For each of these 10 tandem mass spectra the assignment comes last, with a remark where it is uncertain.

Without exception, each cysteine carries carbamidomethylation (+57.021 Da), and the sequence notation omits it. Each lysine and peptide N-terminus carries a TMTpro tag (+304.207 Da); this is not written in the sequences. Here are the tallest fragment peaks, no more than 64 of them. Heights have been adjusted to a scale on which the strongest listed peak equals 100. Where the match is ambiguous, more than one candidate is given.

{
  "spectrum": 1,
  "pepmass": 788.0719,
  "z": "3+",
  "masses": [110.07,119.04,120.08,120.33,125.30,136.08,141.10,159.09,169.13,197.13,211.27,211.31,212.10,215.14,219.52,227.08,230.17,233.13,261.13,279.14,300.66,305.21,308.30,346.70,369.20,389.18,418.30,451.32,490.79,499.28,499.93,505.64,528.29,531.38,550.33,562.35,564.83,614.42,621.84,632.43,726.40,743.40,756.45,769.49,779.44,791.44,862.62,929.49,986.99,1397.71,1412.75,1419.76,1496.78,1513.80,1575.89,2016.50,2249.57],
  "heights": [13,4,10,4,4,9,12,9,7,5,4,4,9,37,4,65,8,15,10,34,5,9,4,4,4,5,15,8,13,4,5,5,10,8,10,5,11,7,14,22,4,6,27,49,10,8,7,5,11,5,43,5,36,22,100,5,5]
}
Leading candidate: IITHPNFNGNTLDNDIM(+15.99)L [highly likely]
Error: -0.9 ppm | Explained intensity: 42% | Cleavage: one end was not made by the enzyme | Residues the ladder does not order: P5-N6, F7-N10, L12-I16, M17-L18
Assigned peaks: 110.07 [Imm-H] | 120.08 [Imm-F] | 215.14 [y2-CH4SO] | 261.13 [y2-H2O] | 279.14 [y2] | 305.21 [tag ion] | 418.30 [b1] | 490.79 [b6++] | 531.38 [b2] | 614.42 [b3-H2O] | 632.43 [b3] | 769.49 [b4] | 1412.75 [b10] | 1496.78 [b11-NH3] | 1513.80 [b11]

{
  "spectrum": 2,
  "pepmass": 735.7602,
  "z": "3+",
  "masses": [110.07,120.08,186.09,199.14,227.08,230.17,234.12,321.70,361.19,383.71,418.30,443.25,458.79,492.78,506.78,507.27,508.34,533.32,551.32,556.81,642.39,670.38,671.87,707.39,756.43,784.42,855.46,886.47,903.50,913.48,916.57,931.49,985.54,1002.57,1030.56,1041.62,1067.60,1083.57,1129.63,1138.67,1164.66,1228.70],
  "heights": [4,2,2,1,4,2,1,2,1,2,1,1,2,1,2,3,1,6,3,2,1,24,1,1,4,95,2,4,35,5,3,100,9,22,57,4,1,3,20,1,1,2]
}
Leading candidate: unknown

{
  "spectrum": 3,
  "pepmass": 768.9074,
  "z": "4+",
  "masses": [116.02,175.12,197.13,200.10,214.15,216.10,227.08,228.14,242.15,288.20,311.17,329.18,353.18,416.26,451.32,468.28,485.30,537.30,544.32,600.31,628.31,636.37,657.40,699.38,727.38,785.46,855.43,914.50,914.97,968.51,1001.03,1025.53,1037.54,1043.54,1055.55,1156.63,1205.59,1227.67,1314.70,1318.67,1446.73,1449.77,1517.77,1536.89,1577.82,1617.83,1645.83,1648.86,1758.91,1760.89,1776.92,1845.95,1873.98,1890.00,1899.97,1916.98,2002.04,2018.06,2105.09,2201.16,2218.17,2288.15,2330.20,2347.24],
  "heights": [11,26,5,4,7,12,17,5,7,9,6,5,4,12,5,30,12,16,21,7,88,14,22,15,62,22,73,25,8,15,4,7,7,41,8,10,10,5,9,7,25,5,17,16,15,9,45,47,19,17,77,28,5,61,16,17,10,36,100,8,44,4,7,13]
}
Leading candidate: no confident match

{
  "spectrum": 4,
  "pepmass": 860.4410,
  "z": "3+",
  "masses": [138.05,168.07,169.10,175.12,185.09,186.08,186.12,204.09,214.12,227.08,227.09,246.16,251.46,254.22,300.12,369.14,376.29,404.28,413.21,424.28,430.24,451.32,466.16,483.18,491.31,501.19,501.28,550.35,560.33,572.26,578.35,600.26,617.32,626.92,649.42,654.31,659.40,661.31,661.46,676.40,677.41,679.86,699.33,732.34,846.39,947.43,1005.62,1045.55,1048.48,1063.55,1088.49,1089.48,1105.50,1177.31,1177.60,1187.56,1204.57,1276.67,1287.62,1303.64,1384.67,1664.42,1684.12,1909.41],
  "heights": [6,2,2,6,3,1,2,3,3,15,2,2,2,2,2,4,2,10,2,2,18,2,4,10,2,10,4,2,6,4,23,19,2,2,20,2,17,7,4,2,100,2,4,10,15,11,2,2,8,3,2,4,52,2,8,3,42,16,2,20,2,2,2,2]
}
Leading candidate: VSSVPSN(+0.98)SNVVVGTTNACAPSAR [highly likely]
Error: +1.2 ppm | Explained intensity: 83% | Residues the ladder does not order: P5-S8, P20-S21
Assigned peaks: 169.10 [int. AP] | 175.12 [y1] | 185.09 [int. PS] | 186.12 [int. NV-CO] | 214.12 [int. NV] | 246.16 [y2] | 300.12 [int. PSN(+0.98)] | 376.29 [a1] | 404.28 [b1] | 413.21 [y4-NH3] | 430.24 [y4] | 491.31 [b2] | 501.19 [int. PSN(+0.98)SN] | 501.28 [y5] | 550.35 [a3] | 560.33 [b3-H2O] | 578.35 [b3] | 600.26 [int. PSN(+0.98)SNV] | 649.42 [a4] | 659.40 [b4-H2O] | 661.31 [y6] | 677.41 [b4] | 732.34 [y7] | 846.39 [y8] | 947.43 [y9] | 1045.55 [b8-H2O] | 1048.48 [y10] | 1063.55 [b8] | 1105.50 [y11] | 1177.60 [b9] | 1204.57 [y12] | 1276.67 [b10] | 1303.64 [y13]

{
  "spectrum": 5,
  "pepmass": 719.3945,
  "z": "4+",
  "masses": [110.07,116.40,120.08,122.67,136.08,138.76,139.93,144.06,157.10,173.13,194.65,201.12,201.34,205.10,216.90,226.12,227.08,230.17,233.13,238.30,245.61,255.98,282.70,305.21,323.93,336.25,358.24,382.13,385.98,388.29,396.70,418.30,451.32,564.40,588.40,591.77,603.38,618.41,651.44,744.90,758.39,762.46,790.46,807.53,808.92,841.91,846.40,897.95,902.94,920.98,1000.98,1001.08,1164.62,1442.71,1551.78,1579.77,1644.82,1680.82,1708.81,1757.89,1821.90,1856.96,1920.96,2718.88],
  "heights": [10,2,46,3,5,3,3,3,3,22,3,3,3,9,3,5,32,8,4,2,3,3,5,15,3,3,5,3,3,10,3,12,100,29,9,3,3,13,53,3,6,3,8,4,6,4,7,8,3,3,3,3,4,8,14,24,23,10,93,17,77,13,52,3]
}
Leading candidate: none found

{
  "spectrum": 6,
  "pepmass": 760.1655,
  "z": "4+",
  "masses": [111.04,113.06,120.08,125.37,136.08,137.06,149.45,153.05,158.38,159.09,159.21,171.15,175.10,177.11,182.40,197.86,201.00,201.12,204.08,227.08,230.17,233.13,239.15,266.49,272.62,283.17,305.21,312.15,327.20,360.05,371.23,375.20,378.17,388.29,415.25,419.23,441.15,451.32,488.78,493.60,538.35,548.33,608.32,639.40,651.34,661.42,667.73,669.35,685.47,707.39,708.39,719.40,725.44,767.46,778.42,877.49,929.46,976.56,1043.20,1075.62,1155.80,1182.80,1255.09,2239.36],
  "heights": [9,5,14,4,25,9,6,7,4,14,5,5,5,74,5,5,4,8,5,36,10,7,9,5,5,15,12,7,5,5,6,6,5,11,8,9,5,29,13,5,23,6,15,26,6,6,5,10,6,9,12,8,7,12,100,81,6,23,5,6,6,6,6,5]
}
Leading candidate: DSTVAVVVYDITNLNSFQQTSK [highly likely]
Error: +2.1 ppm | Explained intensity: 48% | Residues the ladder does not order: D1-T3, Y9-Q18
Assigned peaks: 120.08 [Imm-F] | 136.08 [Imm-Y] | 201.12 [int. TV] | 305.21 [tag ion] | 371.23 [int. TVAV] | 378.17 [int. VYD] | 451.32 [y1] | 538.35 [y2] | 608.32 [b3] | 639.40 [y3] | 707.39 [b4] | 767.46 [y4] | 778.42 [b5] | 877.49 [b6] | 976.56 [b7] | 1075.62 [b8]

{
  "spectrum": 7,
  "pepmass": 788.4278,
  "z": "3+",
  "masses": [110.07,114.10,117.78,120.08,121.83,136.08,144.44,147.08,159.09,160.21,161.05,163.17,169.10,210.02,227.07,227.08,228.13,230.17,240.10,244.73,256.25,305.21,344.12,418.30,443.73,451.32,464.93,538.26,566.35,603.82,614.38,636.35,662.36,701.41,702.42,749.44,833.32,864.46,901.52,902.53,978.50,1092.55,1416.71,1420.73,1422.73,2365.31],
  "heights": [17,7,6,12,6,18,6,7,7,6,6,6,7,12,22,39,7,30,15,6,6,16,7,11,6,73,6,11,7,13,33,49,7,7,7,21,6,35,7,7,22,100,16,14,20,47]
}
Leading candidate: TTEIDNNIEQISSYK [almost certain]
Error: +4.3 ppm | Explained intensity: 51% | Cleavage: one end was not made by the enzyme | Residues the ladder does not order: T1-E3, I8-Q10, I11-S12
Assigned peaks: 136.08 [Imm-Y] | 228.13 [int. NI] | 305.21 [tag ion] | 344.12 [int. DNN] | 451.32 [y1] | 614.38 [y2] | 636.35 [b3] | 701.41 [y3] | 749.44 [b4] | 864.46 [b5] | 901.52 [y5] | 902.53 [y5 isotope] | 978.50 [b6] | 1092.55 [b7]

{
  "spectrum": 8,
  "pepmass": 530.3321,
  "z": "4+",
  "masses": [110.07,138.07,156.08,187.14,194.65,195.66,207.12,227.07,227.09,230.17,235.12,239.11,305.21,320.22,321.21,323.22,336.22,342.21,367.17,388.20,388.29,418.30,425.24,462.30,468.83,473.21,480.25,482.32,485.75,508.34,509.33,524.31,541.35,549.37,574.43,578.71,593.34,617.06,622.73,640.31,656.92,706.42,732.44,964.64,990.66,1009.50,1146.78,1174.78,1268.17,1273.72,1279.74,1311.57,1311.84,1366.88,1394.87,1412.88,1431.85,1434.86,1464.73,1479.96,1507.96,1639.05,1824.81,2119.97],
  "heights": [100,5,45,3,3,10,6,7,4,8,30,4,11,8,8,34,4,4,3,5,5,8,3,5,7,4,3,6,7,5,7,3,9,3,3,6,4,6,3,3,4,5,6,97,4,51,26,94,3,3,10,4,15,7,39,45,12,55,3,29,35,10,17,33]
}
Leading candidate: INKPIHTIILNPH [almost certain]
Error: +1.1 ppm | Explained intensity: 58% | Cleavage: one end was not made by the enzyme | Residues the ladder does not order: N2-K3, P4-I5
Assigned peaks: 110.07 [Imm-H] | 138.07 [y1-H2O] | 156.08 [y1] | 235.12 [y2-H2O] | 239.11 [int. HT] | 305.21 [tag ion] | 367.17 [y3] | 418.30 [b1] | 480.25 [y4] | 509.33 [b8+++] | 593.34 [y5] | 622.73 [b11+++] | 706.42 [y6] | 964.64 [b3] | 1146.78 [a5] | 1174.78 [b5] | 1311.84 [b6] | 1394.87 [b7-H2O] | 1412.88 [b7] | 1507.96 [b8-H2O] | 1639.05 [b9]

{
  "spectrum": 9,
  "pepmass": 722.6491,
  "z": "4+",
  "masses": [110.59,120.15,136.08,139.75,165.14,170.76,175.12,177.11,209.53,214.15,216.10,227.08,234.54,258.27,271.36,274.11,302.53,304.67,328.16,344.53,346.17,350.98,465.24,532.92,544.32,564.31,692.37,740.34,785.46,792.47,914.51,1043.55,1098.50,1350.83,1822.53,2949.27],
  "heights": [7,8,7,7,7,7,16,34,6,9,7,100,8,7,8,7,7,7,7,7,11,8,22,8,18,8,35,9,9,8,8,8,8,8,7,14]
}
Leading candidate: CVQLSQIQAQISALEEQLQQIR [highly likely]
Error: +4.0 ppm | Explained intensity: 29% | Cleavage: one end was not made by the enzyme | Residues the ladder does not order: L4-L14, Q17-L18, Q19-I21
Assigned peaks: 175.12 [y1] | 328.16 [int. QAQ] | 465.24 [b1] | 544.32 [y4] | 564.31 [b2] | 692.37 [b3] | 785.46 [y6] | 914.51 [y7] | 1043.55 [y8]

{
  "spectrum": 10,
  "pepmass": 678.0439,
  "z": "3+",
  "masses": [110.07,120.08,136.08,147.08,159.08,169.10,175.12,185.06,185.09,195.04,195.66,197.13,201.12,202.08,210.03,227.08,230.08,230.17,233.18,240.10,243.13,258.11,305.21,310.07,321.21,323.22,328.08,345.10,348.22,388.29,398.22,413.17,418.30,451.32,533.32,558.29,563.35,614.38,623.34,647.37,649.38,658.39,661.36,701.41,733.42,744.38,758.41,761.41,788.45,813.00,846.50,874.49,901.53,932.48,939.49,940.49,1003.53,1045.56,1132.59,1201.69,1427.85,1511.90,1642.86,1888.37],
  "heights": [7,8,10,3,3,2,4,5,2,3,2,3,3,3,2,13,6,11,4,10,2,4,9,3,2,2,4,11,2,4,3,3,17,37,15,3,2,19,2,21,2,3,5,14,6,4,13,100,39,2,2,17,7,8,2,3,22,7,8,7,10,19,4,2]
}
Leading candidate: IDNNIEQISSYK [almost certain]
Error: -1.7 ppm | Explained intensity: 63% | Cleavage: one end was not made by the enzyme | Residues the ladder does not order: none
Assigned peaks: 136.08 [Imm-Y] | 201.12 [int. IS] | 202.08 [int. DN-CO] | 230.08 [int. DN] | 240.10 [int. EQ-H2O] | 243.13 [int. IE] | 258.11 [int. EQ] | 305.21 [tag ion] | 418.30 [b1] | 451.32 [y1] | 533.32 [b2] | 614.38 [y2] | 647.37 [b3] | 701.41 [y3] | 733.42 [a4] | 744.38 [b4-NH3] | 761.41 [b4] | 788.45 [y4] | 846.50 [a5] | 874.49 [b5] | 901.53 [y5] | 1003.53 [b6]

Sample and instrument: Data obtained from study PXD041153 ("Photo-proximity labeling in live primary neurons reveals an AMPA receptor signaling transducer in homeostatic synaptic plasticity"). The sample under study is from Rattus norvegicus. Photo-proximity labeling with antibody-conjugated flavin photocatalysts was used in live primary rat neurons to biotinylate and recover proteins near the GluA1 subunit of AMPA receptors. Enriched proteins were quantified by TMT multiplexed proteomics to find interactors, leading to a calcium sensor involved in homeostatic plasticity. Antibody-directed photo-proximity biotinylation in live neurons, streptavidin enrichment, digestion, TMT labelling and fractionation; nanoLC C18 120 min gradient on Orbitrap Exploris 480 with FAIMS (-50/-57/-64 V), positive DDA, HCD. Proteins were subjected to digestion with trypsin. Instrument | Orbitrap Exploris 480. Note that fragments of known charge are reported as if singly charged.